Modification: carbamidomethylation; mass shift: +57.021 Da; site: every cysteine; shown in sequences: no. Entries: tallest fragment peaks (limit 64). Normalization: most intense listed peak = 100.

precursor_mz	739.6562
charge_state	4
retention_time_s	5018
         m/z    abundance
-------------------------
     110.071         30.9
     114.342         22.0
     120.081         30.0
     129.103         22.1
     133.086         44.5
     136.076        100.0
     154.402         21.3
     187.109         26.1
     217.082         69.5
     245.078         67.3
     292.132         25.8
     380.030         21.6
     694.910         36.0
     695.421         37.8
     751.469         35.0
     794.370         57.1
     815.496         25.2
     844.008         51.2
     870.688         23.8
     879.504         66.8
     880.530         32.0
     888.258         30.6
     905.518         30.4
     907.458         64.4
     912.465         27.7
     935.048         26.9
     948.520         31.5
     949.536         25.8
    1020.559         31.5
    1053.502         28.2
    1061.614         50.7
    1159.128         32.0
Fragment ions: 948.520 -> y8 | 1061.614 -> y9 +L | 694.910 -> y12 2+ +TLI | 751.469 -> y13 2+ +L | 815.496 -> y14 2+ +Q | 844.008 -> y15 2+ +G | 879.504 -> y16 2+ +A | 245.078 -> b2 +DE | 794.370 -> b7 | 907.458 -> b8 +L | 129.103 -> y1-H2O | 935.048 -> y17-NH3 2+ | 217.082 -> a2 | 292.132 -> int. YQ | 110.071 -> immonium H | 136.076 -> immonium Y
Best hit: DEIDLHALYQAGQLTLILVDHHILSK [probable, 90%]
Elemental formula: C134H215N35O40
Precursor mass error: +3.1 ppm
Explained intensity: 62%
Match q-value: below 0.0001
Source protein: Exopolyphosphatase PRUNE1 (PRUNE1, Q86TP1)
Species: Homo sapiens
Order taken from the database: D1-E2, I3-A7, Y9-Q10, T15-I17, V19-K26

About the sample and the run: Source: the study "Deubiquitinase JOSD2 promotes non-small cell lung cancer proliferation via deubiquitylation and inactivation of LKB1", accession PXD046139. The sample was sourced from Homo sapiens. The sample: material: cell lysate affinity pull-down. The peptides result from digestion with trypsin. Instrument: Q Exactive Plus, HCD.